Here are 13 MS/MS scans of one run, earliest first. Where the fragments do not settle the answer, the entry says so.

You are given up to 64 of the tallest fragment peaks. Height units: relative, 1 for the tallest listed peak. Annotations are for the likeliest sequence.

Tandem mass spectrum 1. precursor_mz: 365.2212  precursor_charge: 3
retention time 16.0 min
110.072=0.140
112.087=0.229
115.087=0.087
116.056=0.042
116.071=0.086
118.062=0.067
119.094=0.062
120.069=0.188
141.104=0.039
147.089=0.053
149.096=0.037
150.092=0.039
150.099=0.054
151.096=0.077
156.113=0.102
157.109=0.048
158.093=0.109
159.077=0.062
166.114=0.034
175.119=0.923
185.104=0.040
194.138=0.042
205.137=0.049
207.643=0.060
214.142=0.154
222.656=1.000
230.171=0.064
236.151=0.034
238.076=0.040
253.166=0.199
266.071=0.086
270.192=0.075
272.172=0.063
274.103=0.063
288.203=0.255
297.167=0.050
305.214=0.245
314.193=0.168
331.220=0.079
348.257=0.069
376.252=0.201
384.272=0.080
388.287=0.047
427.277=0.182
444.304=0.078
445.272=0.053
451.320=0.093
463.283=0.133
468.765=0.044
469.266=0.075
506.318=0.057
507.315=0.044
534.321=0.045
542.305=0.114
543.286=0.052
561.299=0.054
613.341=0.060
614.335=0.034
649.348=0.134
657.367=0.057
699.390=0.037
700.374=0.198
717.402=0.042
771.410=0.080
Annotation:
175.119  y1 +R
331.220  y2 +R
166.114  y2++
444.304  y3 +L
222.656  y3++
717.402  y6 +SAD
376.252  b1 +[TMTpro]-A
463.283  b2 +S
534.321  b3 +A
649.348  b4 +D
157.109  y1-H2O
158.093  y1-NH3
314.193  y2-NH3
427.277  y3-NH3
214.142  y3-NH3++
542.305  y4-NH3
613.341  y5-NH3
699.390  y6-H2O
700.374  y6-NH3
445.272  b2-H2O
348.257  a1
159.077  internal SA
270.192  internal LR
274.103  internal SAD
112.087  immonium R-NH3
305.214  cleaved tag
Likeliest peptide: [TMTpro]-ASADLRR selected as M+1, firm, 99%

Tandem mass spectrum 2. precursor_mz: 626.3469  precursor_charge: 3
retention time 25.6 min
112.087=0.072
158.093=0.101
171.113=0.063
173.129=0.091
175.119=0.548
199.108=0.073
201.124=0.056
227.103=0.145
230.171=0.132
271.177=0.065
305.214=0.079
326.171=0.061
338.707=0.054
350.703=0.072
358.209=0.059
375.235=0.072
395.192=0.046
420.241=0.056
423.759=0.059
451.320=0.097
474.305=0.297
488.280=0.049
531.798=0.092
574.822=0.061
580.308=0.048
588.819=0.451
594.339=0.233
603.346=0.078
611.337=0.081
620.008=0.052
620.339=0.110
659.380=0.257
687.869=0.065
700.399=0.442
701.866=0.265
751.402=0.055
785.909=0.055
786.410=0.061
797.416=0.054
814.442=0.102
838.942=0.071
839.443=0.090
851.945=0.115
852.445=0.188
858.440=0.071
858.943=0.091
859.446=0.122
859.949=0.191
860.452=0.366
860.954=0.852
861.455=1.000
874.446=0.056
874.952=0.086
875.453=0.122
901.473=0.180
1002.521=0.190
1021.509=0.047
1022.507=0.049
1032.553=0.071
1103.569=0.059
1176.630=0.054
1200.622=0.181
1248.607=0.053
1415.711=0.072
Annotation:
175.119  y1 +R
375.235  y3 +SI
474.305  y4 +V
603.346  y5 +E
700.399  y6 +P
350.703  y6++
814.442  y7 +N
901.473  y8 +S
1002.521  y9 +T
1103.569  y10 +T
1200.622  y11 +P
1415.711  y13 +TN
338.707  b3++ +[TMTpro]-RTN
488.280  b6++ +PTT
531.798  b7++ +S
1176.630  b8 +N
588.819  b8++
701.866  b10++ +PE
751.402  b11++ +V
158.093  y1-NH3
271.177  y2-NH3
358.209  y3-NH3
797.416  y7-NH3
659.380  b3-NH3
580.308  b8-NH3++
785.909  b12-H2O++
786.410  b12-NH3++
620.008  precursor-H2O+++
620.339  precursor-NH3+++
171.113  internal PT-CO
173.129  internal SI-CO
199.108  internal PT
201.124  internal SI
227.103  internal PE
326.171  internal PEV
112.087  immonium R-NH3
305.214  cleaved tag
Likeliest peptide: [TMTpro]-RTNPTTSNPEVSIR selected as M+1, firm, 99%

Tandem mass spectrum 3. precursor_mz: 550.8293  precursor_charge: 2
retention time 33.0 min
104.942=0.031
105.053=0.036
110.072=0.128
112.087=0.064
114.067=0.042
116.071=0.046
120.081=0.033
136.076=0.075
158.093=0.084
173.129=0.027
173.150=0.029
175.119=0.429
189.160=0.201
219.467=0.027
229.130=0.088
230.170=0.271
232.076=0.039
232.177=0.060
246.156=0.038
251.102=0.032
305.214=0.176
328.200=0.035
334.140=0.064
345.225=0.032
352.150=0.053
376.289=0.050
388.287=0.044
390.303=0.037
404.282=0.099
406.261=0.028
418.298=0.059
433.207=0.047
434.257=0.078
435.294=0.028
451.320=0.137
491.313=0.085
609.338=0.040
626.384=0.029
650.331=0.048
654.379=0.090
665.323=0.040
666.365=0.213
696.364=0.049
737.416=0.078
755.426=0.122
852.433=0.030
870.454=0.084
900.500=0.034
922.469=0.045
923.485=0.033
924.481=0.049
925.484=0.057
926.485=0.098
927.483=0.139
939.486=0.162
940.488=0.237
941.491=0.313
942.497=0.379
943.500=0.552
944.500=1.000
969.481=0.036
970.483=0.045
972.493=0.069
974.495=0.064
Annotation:
175.119  y1 +R
246.156  y2 +A
345.225  y3 +V
609.338  y5 +YT
696.364  y6 +S
404.282  b1 +[TMTpro]-V
491.313  b2 +S
654.379  b3 +Y
755.426  b4 +T
158.093  y1-NH3
229.130  y2-NH3
328.200  y3-NH3
737.416  b4-H2O
376.289  a1
626.384  a3
334.140  internal SYT-H2O
352.150  internal SYT
112.087  immonium R-NH3
136.076  immonium Y
305.214  cleaved tag
Likeliest peptide: [TMTpro]-VSYTVAR selected as M+1, firm, 99%

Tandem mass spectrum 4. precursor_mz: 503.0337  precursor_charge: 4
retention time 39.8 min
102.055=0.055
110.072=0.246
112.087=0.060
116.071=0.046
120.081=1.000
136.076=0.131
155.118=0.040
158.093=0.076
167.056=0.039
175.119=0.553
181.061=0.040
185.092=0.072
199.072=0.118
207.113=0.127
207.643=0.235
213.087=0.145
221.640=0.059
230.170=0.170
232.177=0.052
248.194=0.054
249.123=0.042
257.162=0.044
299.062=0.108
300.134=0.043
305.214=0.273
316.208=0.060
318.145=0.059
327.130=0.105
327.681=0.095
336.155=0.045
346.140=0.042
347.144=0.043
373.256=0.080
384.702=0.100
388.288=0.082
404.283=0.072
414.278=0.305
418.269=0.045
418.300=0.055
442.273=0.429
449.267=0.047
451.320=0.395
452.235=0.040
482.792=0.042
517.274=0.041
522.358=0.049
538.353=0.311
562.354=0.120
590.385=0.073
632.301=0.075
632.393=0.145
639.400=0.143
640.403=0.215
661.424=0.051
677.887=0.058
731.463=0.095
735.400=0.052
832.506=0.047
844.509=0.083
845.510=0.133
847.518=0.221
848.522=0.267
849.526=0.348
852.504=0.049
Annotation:
175.119  y1 +R
418.269  y4++ +IK[TMTpro]D
482.792  y5++ +E
677.887  y8++ +NYI
735.400  y9++ +D
442.273  b1 +[TMTpro]-H
221.640  b1++
327.681  b3++ +PD
384.702  b4++ +N
158.093  y1-NH3
414.278  a1
327.130  internal PDN
661.424  internal IK[TMTpro]D
102.055  immonium E
110.072  immonium H
112.087  immonium R-NH3
136.076  immonium Y
305.214  cleaved tag
Likeliest peptide: [TMTpro]-HPDNYIEIK[TMTpro]DR selected as M+1, firm, 99%

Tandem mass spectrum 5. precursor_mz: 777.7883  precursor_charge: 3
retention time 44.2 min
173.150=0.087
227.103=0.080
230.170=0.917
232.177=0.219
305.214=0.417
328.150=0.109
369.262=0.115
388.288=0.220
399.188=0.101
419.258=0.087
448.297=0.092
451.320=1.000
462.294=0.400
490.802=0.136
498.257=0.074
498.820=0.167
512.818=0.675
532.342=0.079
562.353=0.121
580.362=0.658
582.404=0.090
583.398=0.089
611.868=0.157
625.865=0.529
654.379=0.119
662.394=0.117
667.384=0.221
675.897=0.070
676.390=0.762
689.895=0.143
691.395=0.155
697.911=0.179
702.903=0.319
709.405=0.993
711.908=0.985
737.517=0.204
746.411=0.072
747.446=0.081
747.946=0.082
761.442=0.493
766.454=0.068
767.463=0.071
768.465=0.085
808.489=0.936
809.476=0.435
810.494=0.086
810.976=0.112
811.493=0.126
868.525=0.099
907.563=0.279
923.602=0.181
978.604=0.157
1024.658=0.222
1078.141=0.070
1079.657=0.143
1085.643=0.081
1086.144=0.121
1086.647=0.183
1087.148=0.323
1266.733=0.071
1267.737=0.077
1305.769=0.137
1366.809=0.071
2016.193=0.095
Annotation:
451.320  y1 +K[TMTpro]
580.362  y2 +E
709.405  y3 +E
737.517  b1 +[TMTpro]-K[TMTpro]
369.262  b1++
462.294  b3++ +GE
512.818  b4++ +T
625.865  b6++ +PE
676.390  b7++ +T
711.908  b8++ +A
761.442  b9++ +V
810.976  b10++ +V
562.353  y2-H2O
691.395  y3-H2O
667.384  b7-H2O++
702.903  b8-H2O++
227.103  internal PE
328.150  internal ETP
399.188  internal PETA
498.257  internal PETAV
305.214  cleaved tag
Likeliest peptide: [TMTpro]-K[TMTpro]GETPETAVVEEK[TMTpro] selected as M+2, firm, 99%

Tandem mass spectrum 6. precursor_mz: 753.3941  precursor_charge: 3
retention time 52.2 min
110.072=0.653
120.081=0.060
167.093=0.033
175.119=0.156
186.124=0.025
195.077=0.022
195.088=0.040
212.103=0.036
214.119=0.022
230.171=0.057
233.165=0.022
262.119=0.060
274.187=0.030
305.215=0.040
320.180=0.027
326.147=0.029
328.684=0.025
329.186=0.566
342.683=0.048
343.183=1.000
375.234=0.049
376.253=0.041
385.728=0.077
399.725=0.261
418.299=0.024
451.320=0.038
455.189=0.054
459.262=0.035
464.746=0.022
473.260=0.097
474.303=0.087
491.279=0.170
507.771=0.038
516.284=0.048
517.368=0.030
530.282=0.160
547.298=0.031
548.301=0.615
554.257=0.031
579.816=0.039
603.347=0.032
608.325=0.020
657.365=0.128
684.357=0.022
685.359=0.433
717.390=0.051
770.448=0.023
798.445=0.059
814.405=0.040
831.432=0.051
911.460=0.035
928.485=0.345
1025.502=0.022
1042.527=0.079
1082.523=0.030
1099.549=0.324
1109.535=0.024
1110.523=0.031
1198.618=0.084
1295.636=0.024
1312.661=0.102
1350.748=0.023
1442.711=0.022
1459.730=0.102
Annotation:
175.119  y1 +R
274.187  y2 +V
375.234  y3 +T
474.303  y4 +V
603.347  y5 +E
717.390  y6 +N
831.432  y7 +N
928.485  y8 +P
464.746  y8++
1042.527  y9 +N
1099.549  y10 +G
1198.618  y11 +V
1312.661  y12 +N
1459.730  y13 +F
376.253  b1 +[TMTpro]-A
491.279  b2 +N[Deamidated]
548.301  b3 +G
685.359  b4 +H
343.183  b4++
798.445  b5 +I
399.725  b5++
473.260  b6++ +F
530.282  b7++ +N
579.816  b8++ +V
608.325  b9++ +G
814.405  y7-NH3
911.460  y8-NH3
1025.502  y9-NH3
1082.523  y10-NH3
1295.636  y12-NH3
1442.711  y13-NH3
657.365  a4
770.448  a5
167.093  internal GH-CO
186.124  internal NV-CO
195.088  internal GH
212.103  internal NP
214.119  internal NV
262.119  internal FN
326.147  internal NPN
455.189  internal PNNE
554.257  internal PNNEV
110.072  immonium H
120.081  immonium F
305.215  cleaved tag
Likeliest peptide: [TMTpro]-AN[Deamidated]GHIFNVGNPNNEVTVR selected as M+1, good, 90%

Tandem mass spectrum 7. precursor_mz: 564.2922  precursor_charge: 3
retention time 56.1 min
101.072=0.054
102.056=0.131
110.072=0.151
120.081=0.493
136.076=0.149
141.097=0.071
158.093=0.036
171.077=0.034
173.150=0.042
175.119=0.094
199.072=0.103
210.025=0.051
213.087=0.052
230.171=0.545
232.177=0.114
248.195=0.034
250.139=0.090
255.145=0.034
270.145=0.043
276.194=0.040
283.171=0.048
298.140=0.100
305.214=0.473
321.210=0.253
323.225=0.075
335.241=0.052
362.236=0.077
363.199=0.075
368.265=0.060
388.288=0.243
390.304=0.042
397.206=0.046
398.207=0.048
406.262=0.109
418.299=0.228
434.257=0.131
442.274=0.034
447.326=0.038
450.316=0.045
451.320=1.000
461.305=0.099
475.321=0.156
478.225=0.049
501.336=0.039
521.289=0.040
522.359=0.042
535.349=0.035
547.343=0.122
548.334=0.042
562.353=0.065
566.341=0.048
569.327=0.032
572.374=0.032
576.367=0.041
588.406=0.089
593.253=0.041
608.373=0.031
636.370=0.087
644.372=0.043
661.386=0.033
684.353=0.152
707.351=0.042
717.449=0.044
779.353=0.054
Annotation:
175.119  y1 +R
363.199  y3 +ST
478.225  y4 +D
593.253  y5 +D
779.353  y7 +SV
418.299  b1 +[TMTpro]-L
636.370  b3 +M[Oxidation]A
158.093  y1-NH3
501.336  b2-CH4SO
572.374  b3-CH4SO
390.304  a1
608.373  a3
101.072  immonium Q
120.081  immonium F
305.214  cleaved tag
Likeliest peptide: [TMTpro]-LM[Oxidation]AFQSVDDSTR selected as M+1, fair, 65%

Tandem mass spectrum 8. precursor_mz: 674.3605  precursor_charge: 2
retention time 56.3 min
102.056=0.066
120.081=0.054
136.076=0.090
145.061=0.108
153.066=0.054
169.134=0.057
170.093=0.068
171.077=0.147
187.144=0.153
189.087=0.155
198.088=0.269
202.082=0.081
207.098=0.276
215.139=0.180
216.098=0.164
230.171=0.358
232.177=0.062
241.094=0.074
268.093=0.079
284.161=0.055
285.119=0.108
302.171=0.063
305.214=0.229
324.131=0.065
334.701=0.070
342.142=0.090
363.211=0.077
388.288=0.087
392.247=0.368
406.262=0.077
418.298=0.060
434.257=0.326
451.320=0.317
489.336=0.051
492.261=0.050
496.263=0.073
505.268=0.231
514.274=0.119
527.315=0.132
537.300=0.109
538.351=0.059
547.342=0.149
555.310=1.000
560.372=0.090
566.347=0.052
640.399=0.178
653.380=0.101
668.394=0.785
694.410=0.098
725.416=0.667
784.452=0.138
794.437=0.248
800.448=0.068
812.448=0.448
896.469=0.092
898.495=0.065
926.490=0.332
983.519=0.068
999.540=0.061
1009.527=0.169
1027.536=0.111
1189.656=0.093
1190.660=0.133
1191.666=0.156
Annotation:
207.098  y2 +TS
392.247  b1 +[TMTpro]-S
555.310  b2 +Y
668.394  b3 +L
725.416  b4 +G
812.448  b5 +S
926.490  b6 +N
1027.536  b7 +T
189.087  y2-H2O
302.171  y3-H2O
537.300  b2-H2O
794.437  b5-H2O
1009.527  b7-H2O
527.315  a2
640.399  a3
784.452  a5
898.495  a6
999.540  a7
145.061  internal GS
187.144  internal TL-CO
198.088  internal NT-H2O
202.082  internal SN
215.139  internal TL
216.098  internal NT
136.076  immonium Y
305.214  cleaved tag
Likeliest peptide: [TMTpro]-SYLGSNTLTS selected as M+1, firm, 99%

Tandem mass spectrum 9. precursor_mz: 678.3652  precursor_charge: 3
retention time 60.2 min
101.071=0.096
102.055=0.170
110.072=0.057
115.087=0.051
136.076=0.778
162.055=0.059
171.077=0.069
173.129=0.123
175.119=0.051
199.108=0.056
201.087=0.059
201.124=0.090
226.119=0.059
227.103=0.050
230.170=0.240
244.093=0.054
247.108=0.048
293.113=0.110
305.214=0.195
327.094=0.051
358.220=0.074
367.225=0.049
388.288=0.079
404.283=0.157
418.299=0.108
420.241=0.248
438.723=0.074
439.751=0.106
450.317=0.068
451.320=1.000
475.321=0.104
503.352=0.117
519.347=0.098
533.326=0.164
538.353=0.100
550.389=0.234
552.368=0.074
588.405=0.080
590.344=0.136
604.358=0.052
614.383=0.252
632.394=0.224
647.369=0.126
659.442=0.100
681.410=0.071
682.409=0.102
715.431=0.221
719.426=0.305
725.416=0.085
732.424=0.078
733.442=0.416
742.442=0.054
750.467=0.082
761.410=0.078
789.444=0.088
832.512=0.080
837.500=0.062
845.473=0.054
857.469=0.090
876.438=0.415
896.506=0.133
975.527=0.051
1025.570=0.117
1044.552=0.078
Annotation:
451.320  y1 +K[TMTpro]
614.383  y2 +Y
742.442  y3 +Q
857.469  y4 +D
420.241  b1 +[TMTpro]-D
533.326  b2 +I
590.344  b3 +G
647.369  b4 +G
761.410  b5 +N
876.438  b6 +D
725.416  y3-NH3
101.071  immonium Q
136.076  immonium Y
305.214  cleaved tag
Likeliest peptide: [TMTpro]-DIGGNDVSLDQYK[TMTpro] selected as M+1, firm, 99%

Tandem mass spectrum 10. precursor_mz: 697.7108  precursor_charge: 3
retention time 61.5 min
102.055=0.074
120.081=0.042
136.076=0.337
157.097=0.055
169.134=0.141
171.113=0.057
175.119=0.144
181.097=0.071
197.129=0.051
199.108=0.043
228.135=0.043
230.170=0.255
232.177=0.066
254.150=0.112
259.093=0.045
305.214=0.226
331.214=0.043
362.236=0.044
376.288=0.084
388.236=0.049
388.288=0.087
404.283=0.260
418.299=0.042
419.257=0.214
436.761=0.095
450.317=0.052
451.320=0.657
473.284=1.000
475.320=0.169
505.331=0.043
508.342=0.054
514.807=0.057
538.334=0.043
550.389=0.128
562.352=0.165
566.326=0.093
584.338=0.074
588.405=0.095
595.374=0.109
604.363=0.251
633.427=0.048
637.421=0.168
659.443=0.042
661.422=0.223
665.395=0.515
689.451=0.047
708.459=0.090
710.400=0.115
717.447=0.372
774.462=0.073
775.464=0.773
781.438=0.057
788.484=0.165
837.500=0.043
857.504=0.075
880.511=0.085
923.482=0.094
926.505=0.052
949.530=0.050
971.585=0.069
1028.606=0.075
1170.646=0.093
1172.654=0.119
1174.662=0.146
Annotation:
451.320  y1 +K[TMTpro]
595.374  y3 +GS
710.400  y4 +D
781.438  y5 +A
362.236  b1 +[TMTpro]-G
475.320  b2 +I
604.363  b3 +E
717.447  b4 +L
880.511  b5 +Y
689.451  a4
102.055  immonium E
136.076  immonium Y
305.214  cleaved tag
Likeliest peptide: [TMTpro]-GIELYC[Carbamidomethyl]APTADGSK[TMTpro] selected as M+1, firm, 99%

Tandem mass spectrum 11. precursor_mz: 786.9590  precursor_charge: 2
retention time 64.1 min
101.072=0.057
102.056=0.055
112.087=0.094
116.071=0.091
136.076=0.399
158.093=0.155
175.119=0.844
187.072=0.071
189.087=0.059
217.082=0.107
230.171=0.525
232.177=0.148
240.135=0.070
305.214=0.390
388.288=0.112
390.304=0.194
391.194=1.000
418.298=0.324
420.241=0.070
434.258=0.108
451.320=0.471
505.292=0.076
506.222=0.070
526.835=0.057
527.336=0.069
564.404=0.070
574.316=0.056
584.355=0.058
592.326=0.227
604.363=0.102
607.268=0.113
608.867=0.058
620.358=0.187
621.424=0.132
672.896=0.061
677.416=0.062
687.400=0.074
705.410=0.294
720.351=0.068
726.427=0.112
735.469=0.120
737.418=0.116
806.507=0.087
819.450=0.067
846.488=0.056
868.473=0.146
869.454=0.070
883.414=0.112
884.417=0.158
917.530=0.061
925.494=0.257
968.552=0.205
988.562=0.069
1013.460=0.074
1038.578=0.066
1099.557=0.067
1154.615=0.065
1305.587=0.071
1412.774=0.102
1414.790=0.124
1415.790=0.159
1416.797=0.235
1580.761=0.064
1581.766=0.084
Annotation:
175.119  y1 +R
584.355  y6
726.427  y8 +AA
968.552  y10 +LE
1154.615  y12 +AD
418.298  b1 +[TMTpro]-L
604.363  b3 +AD
846.488  b5 +LE
917.530  b6 +A
988.562  b7 +A
158.093  y1-NH3
390.304  a1
240.135  internal AAP
102.056  immonium E
112.087  immonium R-NH3
305.214  cleaved tag
Likeliest peptide: [TMTpro]-LADLEAAPAAVAR selected as M+1, firm, 99%

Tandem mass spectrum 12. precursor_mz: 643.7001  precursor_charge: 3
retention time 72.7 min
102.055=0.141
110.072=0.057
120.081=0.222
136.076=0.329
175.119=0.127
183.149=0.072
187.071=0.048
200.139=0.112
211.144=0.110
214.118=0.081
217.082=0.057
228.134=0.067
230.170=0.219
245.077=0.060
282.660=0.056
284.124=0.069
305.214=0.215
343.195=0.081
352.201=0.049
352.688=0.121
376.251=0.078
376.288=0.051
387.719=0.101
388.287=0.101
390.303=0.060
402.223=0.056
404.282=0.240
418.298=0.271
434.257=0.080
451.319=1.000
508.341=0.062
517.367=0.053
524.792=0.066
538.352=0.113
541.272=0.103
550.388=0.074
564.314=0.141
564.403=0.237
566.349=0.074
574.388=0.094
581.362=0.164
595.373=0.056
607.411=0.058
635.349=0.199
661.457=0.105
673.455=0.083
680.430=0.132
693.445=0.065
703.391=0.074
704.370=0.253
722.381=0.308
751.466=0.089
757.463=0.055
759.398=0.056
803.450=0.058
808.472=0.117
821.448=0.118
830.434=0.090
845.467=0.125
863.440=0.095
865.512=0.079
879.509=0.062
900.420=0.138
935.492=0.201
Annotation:
451.319  y1 +K[TMTpro]
564.403  y2 +L
693.445  y3 +E
808.472  y4 +D
879.509  y5 +A
404.282  b1 +[TMTpro]-V
564.314  b2 +C[Carbamidomethyl]
635.349  b3 +A
722.381  b4 +S
821.448  b5 +V
935.492  b6 +N
704.370  b4-H2O
376.288  a1
102.055  immonium E
305.214  cleaved tag
Likeliest peptide: [TMTpro]-VC[Carbamidomethyl]ASVNLADELK[TMTpro] selected as M+2, firm, 99%

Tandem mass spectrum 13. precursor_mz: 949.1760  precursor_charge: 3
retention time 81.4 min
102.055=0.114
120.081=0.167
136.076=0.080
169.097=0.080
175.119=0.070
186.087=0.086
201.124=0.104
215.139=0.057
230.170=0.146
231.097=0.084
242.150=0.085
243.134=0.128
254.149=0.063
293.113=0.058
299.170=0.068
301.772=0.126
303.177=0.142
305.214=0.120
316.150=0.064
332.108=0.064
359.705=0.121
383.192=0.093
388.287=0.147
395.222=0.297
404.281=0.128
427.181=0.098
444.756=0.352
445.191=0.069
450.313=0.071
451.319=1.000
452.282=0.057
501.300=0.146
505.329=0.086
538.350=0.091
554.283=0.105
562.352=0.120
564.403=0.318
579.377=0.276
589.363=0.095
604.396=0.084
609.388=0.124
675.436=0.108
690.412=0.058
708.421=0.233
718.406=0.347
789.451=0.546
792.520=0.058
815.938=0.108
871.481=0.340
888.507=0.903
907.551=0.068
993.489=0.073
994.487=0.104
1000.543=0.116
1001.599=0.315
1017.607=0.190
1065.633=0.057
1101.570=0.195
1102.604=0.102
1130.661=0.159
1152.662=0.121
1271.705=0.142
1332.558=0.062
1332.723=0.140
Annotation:
451.319  y1 +K[TMTpro]
579.377  y2 +Q
708.421  y3 +E
871.481  y4 +Y
1000.543  y5 +E
1101.570  y6 +T
1271.705  y8 +GL
589.363  b3 +[TMTpro]-NGL
718.406  b4 +E
789.451  b5 +A
888.507  b6 +V
1001.599  b7 +I
1332.723  b10 +ESD
562.352  y2-NH3
690.412  y3-H2O
186.087  internal QG
215.139  internal LT
231.097  internal TE
242.150  internal LQ
243.134  internal LE
293.113  internal EY
299.170  internal LQG
316.150  internal SDL
332.108  internal ESD
445.191  internal IESD
102.055  immonium E
136.076  immonium Y
305.214  cleaved tag
Likeliest peptide: [TMTpro]-NGLEAVIESDLQGLTEYEQK[TMTpro] selected as M+1, firm, 99%

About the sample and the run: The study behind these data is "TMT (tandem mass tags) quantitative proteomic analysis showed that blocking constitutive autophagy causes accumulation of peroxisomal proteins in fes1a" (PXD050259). Source organism: Arabidopsis thaliana. The study asks how autophagy contributes to acquired thermotolerance in Arabidopsis lacking the HSP70 co-chaperone FES1a. atg7 and atg7 fes1a seedlings were heat-acclimated, exposed to lethal heat stress and allowed to recover for 24 h, with unstressed seedlings as controls, in three biological replicates. Proteomes were compared by TMT quantitative proteomics. Nine-day-old seedlings were lysed in SDT buffer, digested with trypsin by FASP, and 100 µg peptides per sample were TMT-labelled. The pooled peptides were fractionated and analysed by LC-MS/MS on a Q Exactive HF. Sample conditions: material: seedlings; medium: MS solid medium. Protease: trypsin. The peptide ions were fragmented by HCD; the mass spectrometer was Q Exactive HF.